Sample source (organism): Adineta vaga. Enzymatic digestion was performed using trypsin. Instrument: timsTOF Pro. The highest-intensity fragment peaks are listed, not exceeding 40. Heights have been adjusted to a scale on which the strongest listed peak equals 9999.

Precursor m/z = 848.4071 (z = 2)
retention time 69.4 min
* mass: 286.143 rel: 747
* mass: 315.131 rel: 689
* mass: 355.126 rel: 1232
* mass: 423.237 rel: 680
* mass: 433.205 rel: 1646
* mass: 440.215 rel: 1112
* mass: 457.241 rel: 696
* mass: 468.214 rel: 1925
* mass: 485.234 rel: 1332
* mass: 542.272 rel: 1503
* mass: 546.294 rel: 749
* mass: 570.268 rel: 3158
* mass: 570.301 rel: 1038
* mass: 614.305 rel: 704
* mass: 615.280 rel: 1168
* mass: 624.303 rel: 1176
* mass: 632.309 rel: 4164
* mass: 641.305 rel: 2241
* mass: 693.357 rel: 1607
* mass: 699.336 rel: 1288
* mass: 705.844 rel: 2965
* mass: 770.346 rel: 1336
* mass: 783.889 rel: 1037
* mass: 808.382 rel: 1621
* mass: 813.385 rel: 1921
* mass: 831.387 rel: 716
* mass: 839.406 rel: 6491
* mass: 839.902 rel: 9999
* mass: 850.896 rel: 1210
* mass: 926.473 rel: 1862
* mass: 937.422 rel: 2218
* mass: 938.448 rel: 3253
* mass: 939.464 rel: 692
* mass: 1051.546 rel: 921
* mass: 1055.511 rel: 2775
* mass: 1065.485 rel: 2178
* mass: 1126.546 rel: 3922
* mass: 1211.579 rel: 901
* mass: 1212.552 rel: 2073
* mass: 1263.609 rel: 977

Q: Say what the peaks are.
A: y3 +FTR at 423.237 | y4 +F at 570.301 | y5 +E at 699.336 | y6 +N at 813.385 | y7 +L at 926.473 | y8 +E at 1055.511 | y9 +A at 1126.546 | y10 +H at 1263.609 | y10 2+ at 632.309 | y11 2+ +F at 705.844 | y13 2+ +GV at 783.889 | b3 +EGV at 286.143 | b4 +F at 433.205 | b5 +H at 570.268 | b6 +A at 641.305 | b7 +E at 770.346 | a5 at 542.272 | prec-H2O 2+ at 839.406 | prec-NH3 2+ at 839.902

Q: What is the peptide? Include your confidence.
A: EGVFHAELNEFFTR - 0.99

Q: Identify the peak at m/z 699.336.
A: At m/z 699.336 the ion is y5, which denotes the last 5 residues (EFFTR), charge 1+.

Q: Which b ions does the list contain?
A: b3, b4, b5, b6 and b7.

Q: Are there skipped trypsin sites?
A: None were missed.

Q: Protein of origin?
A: 40S ribosomal protein S3 (B3G4T1), residues 16 to 29; number of other genes with the same peptide: 9.